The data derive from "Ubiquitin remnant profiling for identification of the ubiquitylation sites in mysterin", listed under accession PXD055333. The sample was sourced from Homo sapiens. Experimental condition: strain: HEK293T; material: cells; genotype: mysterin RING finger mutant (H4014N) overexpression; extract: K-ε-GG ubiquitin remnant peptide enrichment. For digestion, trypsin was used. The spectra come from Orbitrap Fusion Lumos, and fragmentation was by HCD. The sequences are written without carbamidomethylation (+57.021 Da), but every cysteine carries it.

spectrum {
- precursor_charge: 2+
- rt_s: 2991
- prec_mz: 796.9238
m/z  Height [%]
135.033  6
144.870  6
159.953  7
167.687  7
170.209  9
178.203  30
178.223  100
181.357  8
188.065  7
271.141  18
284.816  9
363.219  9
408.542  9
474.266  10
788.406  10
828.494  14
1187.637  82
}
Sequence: YK[+114.0429]SNSAQLLVEAR
Probability: 90%
Alternative assignments: none
Mods: a diglycine remnant of ubiquitin on K2; Precursor mass error: +0.8 ppm; Protein's organism: Homo sapiens; Observed mass: 1591.833 Da
Annotated peaks:
474.266: y4
788.406: parent-NH3++
828.494: y7
1187.637: y11